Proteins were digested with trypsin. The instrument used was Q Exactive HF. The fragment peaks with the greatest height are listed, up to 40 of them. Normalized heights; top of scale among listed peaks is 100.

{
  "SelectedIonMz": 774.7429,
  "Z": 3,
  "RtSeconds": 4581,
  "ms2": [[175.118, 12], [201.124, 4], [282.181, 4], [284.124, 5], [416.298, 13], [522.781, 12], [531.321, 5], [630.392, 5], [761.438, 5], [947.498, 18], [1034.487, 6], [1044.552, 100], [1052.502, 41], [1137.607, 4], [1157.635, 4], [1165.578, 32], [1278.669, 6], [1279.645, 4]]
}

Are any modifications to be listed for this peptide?
Nope.

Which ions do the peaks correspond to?
175.118 y1, 201.124 b2, 282.181 b3-H2O, 284.124 internal PGE, 416.298 y3, 522.781 y9++, 531.321 y4, 630.392 y5, 761.438 y6, 947.498 y8, 1034.487 b10-H2O, 1044.552 y9, 1052.502 b10, 1157.635 y10, 1165.578 b11, 1278.669 b12

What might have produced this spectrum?
VTVVDHADTNLLPGEMVDLKR - very strong, 99%

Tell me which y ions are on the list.
y1, y3, y4, y5, y6, y8, y9 and y10.